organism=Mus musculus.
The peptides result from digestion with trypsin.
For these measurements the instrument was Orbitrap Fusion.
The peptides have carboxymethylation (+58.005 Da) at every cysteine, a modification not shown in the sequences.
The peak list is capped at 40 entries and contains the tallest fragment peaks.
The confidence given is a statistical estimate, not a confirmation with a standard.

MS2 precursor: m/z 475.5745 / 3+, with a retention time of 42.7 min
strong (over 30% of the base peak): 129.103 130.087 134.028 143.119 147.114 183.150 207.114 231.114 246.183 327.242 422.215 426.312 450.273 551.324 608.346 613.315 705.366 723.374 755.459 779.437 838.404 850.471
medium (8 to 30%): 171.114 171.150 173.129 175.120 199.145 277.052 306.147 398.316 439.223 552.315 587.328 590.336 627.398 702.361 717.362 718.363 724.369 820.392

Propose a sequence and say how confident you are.
KVVVCDN(deam)GTGFVK [secure, 99%]

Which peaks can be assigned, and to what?
147.114,y1
246.183,y2
450.273,y4
551.324,y5
608.346,y6
723.374,y7
838.404,y8
327.242,b3
426.312,b4
587.328,b5
702.361,b6
129.103,y1-H2O
130.087,y1-NH3
590.336,y6-H2O
705.366,y7-H2O
820.392,y8-H2O
398.316,a4
171.150,int VV-CO
199.145,int VV
277.052,int CD
306.147,int TGF

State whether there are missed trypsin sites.
1 missed, following K1.

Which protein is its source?
Actin-related protein 2 (Actr2, P61161), residues 7 to 19 (not unique: other genes encoding it, 1).

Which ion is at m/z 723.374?
You are looking at y7 at m/z 723.374, which corresponds to the last 7 residues (NGTGFVK), charge 1+.

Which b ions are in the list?
b3, b4, b5 and b6.